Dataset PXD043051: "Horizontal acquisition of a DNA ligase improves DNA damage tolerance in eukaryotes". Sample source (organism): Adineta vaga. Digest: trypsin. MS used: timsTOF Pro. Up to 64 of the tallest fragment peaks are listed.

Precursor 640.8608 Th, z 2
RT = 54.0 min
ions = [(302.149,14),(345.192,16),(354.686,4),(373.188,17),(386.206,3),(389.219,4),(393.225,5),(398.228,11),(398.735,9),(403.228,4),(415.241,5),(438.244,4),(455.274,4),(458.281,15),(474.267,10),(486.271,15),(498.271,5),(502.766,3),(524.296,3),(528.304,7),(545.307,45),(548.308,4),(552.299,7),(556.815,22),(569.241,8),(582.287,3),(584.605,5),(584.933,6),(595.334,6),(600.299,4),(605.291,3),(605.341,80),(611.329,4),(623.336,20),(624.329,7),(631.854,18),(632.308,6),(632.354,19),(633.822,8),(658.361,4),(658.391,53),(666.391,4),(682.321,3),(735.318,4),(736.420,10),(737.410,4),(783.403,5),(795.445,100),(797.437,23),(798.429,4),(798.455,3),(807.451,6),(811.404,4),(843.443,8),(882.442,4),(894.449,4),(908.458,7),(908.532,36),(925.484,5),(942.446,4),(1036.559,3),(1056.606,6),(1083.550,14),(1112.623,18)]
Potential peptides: {"APGFIHLAALDR": "near certain, 99%"}
Mods: none | Elemental formula: C59H93N17O15 | Theoretical neutral mass: 1279.7037 Da | Mass error: +2.6 ppm | Matched intensity: 72% | Cleavages seen: 9 of 11 | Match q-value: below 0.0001 | Measured neutral mass: 1279.707 Da | Stretches of unproven order: L10-R12
Peak identities: 403.228 = y3, 474.267 = y4, 545.307 = y5, 658.391 = y6, 795.445 = y7, 398.228 = y7^2, 908.532 = y8, 528.304 = y9^2, 1112.623 = y10, 556.815 = y10^2, 605.341 = y11^2, 373.188 = b4, 486.271 = b5, 623.336 = b6, 736.420 = b7, 807.451 = b8, 386.206 = y3-NH3, 389.219 = y7-H2O^2, 548.308 = y10-NH3^2, 345.192 = a4, 458.281 = a5, 595.334 = a6, 631.854 = precursor-H2O^2, 632.354 = precursor-NH3^2, 302.149 = PGF internal, 393.225 = HLAA internal